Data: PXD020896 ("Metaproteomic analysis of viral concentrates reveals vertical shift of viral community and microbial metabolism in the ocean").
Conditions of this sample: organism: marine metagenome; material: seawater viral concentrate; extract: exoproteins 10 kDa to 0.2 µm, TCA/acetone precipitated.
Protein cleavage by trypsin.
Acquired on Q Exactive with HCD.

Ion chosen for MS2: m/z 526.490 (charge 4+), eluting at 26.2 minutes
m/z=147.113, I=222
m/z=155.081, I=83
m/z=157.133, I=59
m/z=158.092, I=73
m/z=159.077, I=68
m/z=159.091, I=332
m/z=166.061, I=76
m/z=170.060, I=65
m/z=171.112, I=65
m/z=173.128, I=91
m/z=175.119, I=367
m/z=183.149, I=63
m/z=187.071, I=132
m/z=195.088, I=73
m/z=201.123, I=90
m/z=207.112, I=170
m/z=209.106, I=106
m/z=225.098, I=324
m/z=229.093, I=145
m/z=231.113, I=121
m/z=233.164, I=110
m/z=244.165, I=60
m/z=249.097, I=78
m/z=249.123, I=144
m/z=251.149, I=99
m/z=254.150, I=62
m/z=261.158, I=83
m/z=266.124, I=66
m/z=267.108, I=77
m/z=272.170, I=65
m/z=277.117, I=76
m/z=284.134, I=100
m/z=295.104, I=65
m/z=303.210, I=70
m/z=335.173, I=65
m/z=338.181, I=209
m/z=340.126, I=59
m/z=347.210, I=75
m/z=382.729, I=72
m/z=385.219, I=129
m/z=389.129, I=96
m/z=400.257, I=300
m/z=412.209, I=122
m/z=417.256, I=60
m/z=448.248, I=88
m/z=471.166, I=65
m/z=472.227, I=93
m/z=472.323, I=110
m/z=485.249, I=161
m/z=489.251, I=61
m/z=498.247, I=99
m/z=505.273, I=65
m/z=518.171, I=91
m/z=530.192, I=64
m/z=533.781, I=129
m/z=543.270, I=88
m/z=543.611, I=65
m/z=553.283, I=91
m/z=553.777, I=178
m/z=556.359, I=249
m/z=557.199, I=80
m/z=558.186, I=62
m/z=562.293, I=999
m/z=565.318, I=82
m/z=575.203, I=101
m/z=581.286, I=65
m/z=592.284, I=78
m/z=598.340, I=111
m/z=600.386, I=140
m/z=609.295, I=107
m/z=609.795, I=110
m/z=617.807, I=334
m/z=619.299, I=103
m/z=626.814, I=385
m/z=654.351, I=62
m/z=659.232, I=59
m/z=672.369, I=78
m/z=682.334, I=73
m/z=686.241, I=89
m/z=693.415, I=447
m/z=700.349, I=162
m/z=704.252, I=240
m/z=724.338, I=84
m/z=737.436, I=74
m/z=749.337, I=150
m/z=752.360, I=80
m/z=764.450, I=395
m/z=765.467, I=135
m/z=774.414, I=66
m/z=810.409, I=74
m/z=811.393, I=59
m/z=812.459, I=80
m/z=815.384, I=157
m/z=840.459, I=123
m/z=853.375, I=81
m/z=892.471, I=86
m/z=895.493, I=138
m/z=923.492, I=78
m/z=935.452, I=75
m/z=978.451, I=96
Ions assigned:
mz,ion
147.113,y1 +K
400.257,y4 +PGV
556.359,y5 +R
693.415,y6 +H
347.210,y6(2+)
764.450,y7 +A
382.729,y7(2+)
895.493,y8 +M
448.248,y8(2+)
505.273,y9(2+) +N
533.781,y10(2+) +G
562.293,y11(2+) +G
626.814,y12(2+) +E
700.349,y13(2+) +F
575.203,b5
704.252,b6 +E
553.777,y11-NH3(2+)
617.807,y12-H2O(2+)
557.199,b5-H2O
558.186,b5-NH3
686.241,b6-H2O
155.081,int PG
159.077,int GE-CO
187.071,int GE
229.093,int GGN
249.123,int EF-CO
254.150,int PGV
277.117,int EF
389.129,int N[Deamidated]SGE
159.091,immonium W
Best candidate: WN[Deamidated]SGEEFEGGNMAHRPGVK
Probability: 90%
Modifications: deamidation on N2
Elemental formula: C90H131N27O30S
Calculated mass: 2101.9276 Da
Measured neutral mass: 2101.931 Da